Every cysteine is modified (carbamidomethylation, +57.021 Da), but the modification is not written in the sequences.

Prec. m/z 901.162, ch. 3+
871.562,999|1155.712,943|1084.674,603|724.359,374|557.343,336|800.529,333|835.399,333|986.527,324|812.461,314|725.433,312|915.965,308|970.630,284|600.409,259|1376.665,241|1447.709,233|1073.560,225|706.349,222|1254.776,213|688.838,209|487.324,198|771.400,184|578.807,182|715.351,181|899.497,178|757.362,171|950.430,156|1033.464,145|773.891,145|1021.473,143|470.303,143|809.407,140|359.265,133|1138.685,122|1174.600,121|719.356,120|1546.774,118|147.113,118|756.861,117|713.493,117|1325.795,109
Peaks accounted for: 147.11 y1 +K, 359.27 y3 +VL, 487.32 y4 +Q, 600.41 y5 +L, 713.49 y6 +L, 800.53 y7 +S, 871.56 y8 +A, 970.63 y9 +V, 1084.67 y10 +N, 1155.71 y11 +A, 1254.78 y12 +V, 557.34 b5, 725.43 b7 +PA, 812.46 b8 +S, 899.50 b9 +S, 986.53 b10 +S, 1073.56 b11 +S, 1174.60 b12 +T, 1376.67 b14 +SD, 688.84 b14 2+, 1447.71 b15 +A, 724.36 b15 2+, 1546.77 b16 +V, 773.89 b16 2+, 809.41 b17 2+ +A, 915.97 b19 2+ +NV, 1138.69 y11-NH3, 578.81 b12-H2O 2+, 715.35 b15-H2O 2+
Interpretation: RILSSPASSSSTSDAVANVASLLQVLK (99%)
Intensity explained: 82%; Bond coverage: 19 of 26; Protein: Peptidoglycan binding-like domain-containing protein (KIW84_063795, A0A9D4WB05); Protein's organism: Pisum sativum; Measured neutral mass: 2700.464 Da; Order not shown by the fragments: R1-S5, P6-A7, S13-D14, V25-L26

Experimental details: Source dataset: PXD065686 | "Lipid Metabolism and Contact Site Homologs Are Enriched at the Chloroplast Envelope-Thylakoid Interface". Sample species: Lathyrus oleraceus. Recorded for this sample: material: chloroplast membrane fraction; extract: sucrose gradient membrane fraction, in-gel tryptic digest. enzyme=trypsin. Spectrometer: Orbitrap Eclipse.